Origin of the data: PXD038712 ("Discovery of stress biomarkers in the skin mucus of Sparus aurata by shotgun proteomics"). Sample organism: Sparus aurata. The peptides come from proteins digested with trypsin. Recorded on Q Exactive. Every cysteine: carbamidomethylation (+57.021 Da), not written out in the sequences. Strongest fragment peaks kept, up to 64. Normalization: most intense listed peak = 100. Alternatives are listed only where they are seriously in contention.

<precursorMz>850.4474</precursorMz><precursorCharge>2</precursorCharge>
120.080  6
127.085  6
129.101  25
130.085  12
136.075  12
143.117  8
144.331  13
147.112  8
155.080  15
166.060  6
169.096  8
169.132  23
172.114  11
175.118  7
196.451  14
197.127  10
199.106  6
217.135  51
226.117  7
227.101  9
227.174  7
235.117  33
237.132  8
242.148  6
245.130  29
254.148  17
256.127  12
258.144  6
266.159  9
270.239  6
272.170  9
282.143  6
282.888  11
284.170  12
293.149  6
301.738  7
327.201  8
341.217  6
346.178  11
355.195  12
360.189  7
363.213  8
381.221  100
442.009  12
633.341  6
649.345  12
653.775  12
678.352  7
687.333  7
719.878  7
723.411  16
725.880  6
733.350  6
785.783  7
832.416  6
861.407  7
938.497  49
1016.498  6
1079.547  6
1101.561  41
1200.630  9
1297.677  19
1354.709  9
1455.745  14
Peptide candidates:
#1 MLTGPVYSQSAALPHK, firm
Error: +2.3 ppm
From protein: Cullin-associated and neddylation-dissociated 1 (CAND1, A0A671W972)
Taxon: Sparus aurata
Neutral mass: 1698.880 Da
What each peak is: 127.085 -> int(GP-CO), 129.101 -> y1-H2O, 130.085 -> y1-NH3, 136.075 -> imm(Y), 147.112 -> y1, 155.080 -> int(GP), 169.132 -> int(PV-CO), 197.127 -> int(PV), 217.135 -> a2, 235.117 -> int(PH), 245.130 -> b2, 254.148 -> int(GPV), 256.127 -> int(TGP), 266.159 -> y2-H2O, 284.170 -> y2, 346.178 -> b3, 355.195 -> int(TGPV), 360.189 -> int(PVY), 363.213 -> y3-H2O, 381.221 -> y3, 649.345 -> y12++, 723.411 -> y7, 938.497 -> y9, 1101.561 -> y10, 1200.630 -> y11, 1297.677 -> y12, 1354.709 -> y13, 1455.745 -> y14